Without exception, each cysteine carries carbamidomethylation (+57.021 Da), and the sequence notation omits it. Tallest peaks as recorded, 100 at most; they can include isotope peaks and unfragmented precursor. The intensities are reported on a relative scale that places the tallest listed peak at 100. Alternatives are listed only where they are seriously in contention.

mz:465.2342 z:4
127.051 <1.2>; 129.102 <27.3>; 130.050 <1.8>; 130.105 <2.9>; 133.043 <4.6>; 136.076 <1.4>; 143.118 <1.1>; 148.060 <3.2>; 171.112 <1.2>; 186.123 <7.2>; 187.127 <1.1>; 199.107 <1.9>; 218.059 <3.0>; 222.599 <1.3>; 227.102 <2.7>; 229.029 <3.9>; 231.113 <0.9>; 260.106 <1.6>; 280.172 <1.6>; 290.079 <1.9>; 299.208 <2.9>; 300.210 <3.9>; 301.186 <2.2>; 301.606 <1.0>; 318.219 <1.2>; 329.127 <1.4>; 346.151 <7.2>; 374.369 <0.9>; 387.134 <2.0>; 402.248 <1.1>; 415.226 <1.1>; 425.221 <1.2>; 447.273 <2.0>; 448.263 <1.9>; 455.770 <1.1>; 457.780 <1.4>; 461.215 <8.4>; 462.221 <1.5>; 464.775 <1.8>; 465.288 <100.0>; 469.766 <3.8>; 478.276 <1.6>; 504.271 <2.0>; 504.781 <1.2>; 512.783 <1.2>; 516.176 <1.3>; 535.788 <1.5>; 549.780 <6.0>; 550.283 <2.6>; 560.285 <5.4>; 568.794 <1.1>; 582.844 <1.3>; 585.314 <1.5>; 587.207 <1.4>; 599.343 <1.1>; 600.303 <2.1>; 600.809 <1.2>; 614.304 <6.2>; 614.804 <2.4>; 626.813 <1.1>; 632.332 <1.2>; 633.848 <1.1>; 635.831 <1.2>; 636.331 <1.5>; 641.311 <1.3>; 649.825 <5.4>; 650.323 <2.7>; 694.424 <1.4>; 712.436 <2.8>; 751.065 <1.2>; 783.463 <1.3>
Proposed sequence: KAVGDKLPECEAVCGKP (0.99)
Mods: only the fixed ones
Molecular formula: C78H132N22O26S2
Calculated monoisotopic mass: 1856.9125 Da
Precursor mass error: -2.6 ppm
Bond coverage: 9 of 16
Residues the ladder does not order: K1-V3, G4-K6, P8-E9, G15-P17
Fragment assignments: 133.043 [imm. C(cam)], 222.599 [y4-NH3^2], 231.113 [y4^2], 299.208 [b3], 301.186 [y3], 346.151 [int CGK], 387.134 [int PEC], 461.215 [y4], 462.221 [y4 iso1], 469.766 [b9^2], 516.176 [int PECE], 549.780 [b10^2], 550.283 [b10^2 iso1], 560.285 [y5], 599.343 [b6], 614.304 [b11^2], 614.804 [b11^2 iso1], 641.311 [b12-NH3^2], 649.825 [b12^2], 650.323 [b12^2 iso1], 694.424 [b7-H2O], 712.436 [b7]

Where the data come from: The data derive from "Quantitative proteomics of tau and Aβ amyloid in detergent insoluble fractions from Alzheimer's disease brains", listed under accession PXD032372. The sample was prepared from Homo sapiens. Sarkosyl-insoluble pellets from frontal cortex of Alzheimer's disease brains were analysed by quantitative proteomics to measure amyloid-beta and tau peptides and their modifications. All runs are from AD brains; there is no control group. Sample details: material: frontal cortex; clinical group: Alzheimer's disease. Protein cleavage by Lys-N. The instrument in this experiment was Orbitrap Eclipse; ions were fragmented by HCD.